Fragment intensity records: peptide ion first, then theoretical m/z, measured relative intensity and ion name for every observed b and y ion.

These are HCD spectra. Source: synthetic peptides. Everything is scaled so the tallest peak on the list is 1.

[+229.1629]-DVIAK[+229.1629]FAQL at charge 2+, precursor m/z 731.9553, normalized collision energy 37
(260.16 | 0.05) <y2>
(345.20 | 0.97) <b1>
(444.27 | 0.69) <b2>
(493.33 | 0.61) <b5^2>
(557.35 | 0.61) <b3>
(566.86 | 0.76) <b6^2>
(602.38 | 1.00) <b7^2>
(628.39 | 0.38) <b4>
(666.41 | 0.82) <b8^2>
(835.52 | 0.24) <y5>
(906.56 | 0.32) <y6>
(985.64 | 0.04) <b5>
(1019.65 | 0.23) <y7>
(1118.71 | 0.17) <y8>
(1132.71 | 0.04) <b6>
(1203.75 | 0.03) <b7>

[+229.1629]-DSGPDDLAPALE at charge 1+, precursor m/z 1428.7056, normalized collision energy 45
(148.06 | 0.03) <y1>
(261.14 | 0.05) <y2>
(345.20 | 0.66) <b1>
(432.23 | 0.31) <b2>
(489.25 | 0.26) <b3>
(586.30 | 0.03) <b4>
(701.33 | 0.41) <b5>
(816.36 | 1.00) <b6>
(929.44 | 0.07) <b7>
(1000.48 | 0.02) <b8>

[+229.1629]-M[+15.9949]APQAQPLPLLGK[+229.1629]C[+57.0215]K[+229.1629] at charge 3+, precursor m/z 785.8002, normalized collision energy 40
(376.28 | 0.19) <y1>
(377.21 | 0.25) <b1>
(447.29 | 0.04) <y3^2>
(448.24 | 0.43) <b2>
(475.80 | 0.10) <y4^2>
(532.34 | 0.13) <y5^2>
(536.31 | 0.24) <y2>
(545.30 | 0.03) <b3>
(588.88 | 0.06) <y6^2>
(637.41 | 0.71) <y7^2>
(673.35 | 0.37) <b4>
(693.95 | 0.05) <y8^2>
(742.48 | 0.20) <y9^2>
(744.39 | 0.28) <b5>
(842.02 | 0.02) <y11^2>
(872.45 | 0.39) <b6>
(893.56 | 0.09) <y3>
(950.59 | 0.52) <y4>
(954.58 | 0.05) <y13^2>
(1063.67 | 0.33) <y5>
(1082.59 | 0.03) <b8>
(1176.75 | 0.11) <y6>
(1273.81 | 1.00) <y7>
(1386.89 | 0.08) <y8>
(1483.94 | 0.23) <y9>

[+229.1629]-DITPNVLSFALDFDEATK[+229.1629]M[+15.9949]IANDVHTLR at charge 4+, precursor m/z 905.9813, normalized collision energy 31
(175.12 | 0.07) <y1>
(288.20 | 0.02) <y2>
(313.19 | 0.02) <y5^2>
(345.20 | 0.02) <b1>
(389.25 | 0.04) <y3>
(458.28 | 0.05) <b2>
(463.25 | 0.01) <y8^2>
(526.31 | 0.62) <y4>
(559.33 | 0.52) <b3>
(615.33 | 0.02) <y14^3>
(625.38 | 0.18) <y5>
(702.70 | 0.02) <y16^3>
(740.40 | 0.04) <y6>
(770.42 | 1.00) <b5>
(771.93 | 0.09) <y11^2>
(778.74 | 0.04) <y18^3>
(802.42 | 0.04) <y19^3>
(822.46 | 0.12) <y12^2>
(851.44 | 0.03) <y20^3>
(854.45 | 0.10) <y7>
(857.98 | 0.13) <y13^2>
(869.49 | 0.78) <b6>
(880.45 | 0.04) <y21^3>
(918.14 | 0.02) <y22^3>
(922.50 | 0.23) <y14^2>
(925.48 | 0.16) <y8>
(980.01 | 0.31) <y15^2>
(982.58 | 0.33) <b7>
(1021.53 | 0.17) <y25^3>
(1038.57 | 0.07) <y9>
(1053.55 | 0.45) <y16^2>
(1069.61 | 0.20) <b8>
(1111.06 | 0.86) <y17^2>
(1167.60 | 0.81) <y18^2>
(1185.60 | 0.08) <y10>
(1203.12 | 0.56) <y19^2>
(1216.68 | 0.06) <b9>
(1218.66 | 0.03) <b18^2>
(1276.65 | 0.27) <y20^2>
(1287.71 | 0.09) <b10>
(1320.17 | 0.54) <y21^2>
(1376.71 | 0.10) <y22^2>
(1515.83 | 0.02) <b12>

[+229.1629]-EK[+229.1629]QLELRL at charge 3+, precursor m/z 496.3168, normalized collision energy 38
(132.10 | 0.03) <y1>
(288.20 | 0.32) <y2>
(358.74 | 0.08) <b2^2>
(359.21 | 0.06) <b1>
(401.29 | 0.39) <y3>
(422.77 | 0.26) <b3^2>
(479.31 | 0.28) <b4^2>
(530.33 | 0.15) <y4>
(543.83 | 1.00) <b5^2>
(564.87 | 0.08) <y7^2>
(600.37 | 0.17) <b6^2>
(643.41 | 0.03) <y5>
(771.47 | 0.03) <y6>

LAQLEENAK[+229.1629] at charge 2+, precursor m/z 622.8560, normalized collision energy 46
(185.13 | 0.54) <b2>
(313.19 | 0.38) <b3>
(376.28 | 1.00) <y1>
(447.31 | 0.62) <y2>
(561.36 | 0.49) <y3>
(690.40 | 0.32) <y4>
(819.44 | 0.33) <y5>
(932.53 | 0.11) <y6>

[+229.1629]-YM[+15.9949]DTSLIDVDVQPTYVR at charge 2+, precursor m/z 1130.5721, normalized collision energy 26
(175.12 | 0.20) <y1>
(393.23 | 0.20) <b1>
(635.35 | 0.20) <y5>
(655.30 | 0.60) <b3>
(862.48 | 1.00) <y7>
(1076.57 | 0.60) <y9>
(1184.57 | 0.40) <b8>

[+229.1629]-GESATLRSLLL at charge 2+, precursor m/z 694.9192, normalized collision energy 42
(132.10 | 0.05) <y1>
(245.19 | 0.26) <y2>
(287.19 | 0.23) <b1>
(416.23 | 0.38) <b2>
(472.77 | 0.54) <b7^2>
(503.27 | 0.24) <b3>
(516.29 | 0.26) <b8^2>
(572.83 | 0.26) <b9^2>
(574.30 | 0.59) <b4>
(601.40 | 0.12) <y5>
(629.37 | 0.24) <b10^2>
(675.35 | 1.00) <b5>
(714.49 | 0.08) <y6>
(788.44 | 0.32) <b6>
(815.53 | 0.07) <y7>
(886.57 | 0.07) <y8>
(944.54 | 0.02) <b7>
(973.60 | 0.23) <y9>
(1102.65 | 0.08) <y10>

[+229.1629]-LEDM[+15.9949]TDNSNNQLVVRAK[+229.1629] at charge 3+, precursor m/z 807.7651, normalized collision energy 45
(343.25 | 0.60) <b1>
(376.28 | 0.53) <y1>
(401.28 | 0.04) <y5^2>
(447.31 | 0.56) <y2>
(457.82 | 0.05) <y6^2>
(472.30 | 0.47) <b2>
(521.85 | 0.05) <y7^2>
(578.87 | 0.05) <y8^2>
(587.32 | 1.00) <b3>
(603.41 | 0.12) <y3>
(635.89 | 0.11) <y9^2>
(679.41 | 0.06) <y10^2>
(702.48 | 0.13) <y4>
(734.36 | 0.05) <b4>
(736.43 | 0.20) <y11^2>
(793.94 | 0.18) <y12^2>
(801.55 | 0.13) <y5>
(844.47 | 0.03) <y13^2>
(914.63 | 0.10) <y6>
(1042.69 | 0.07) <y7>
(1156.74 | 0.06) <y8>
(1586.88 | 0.03) <y12>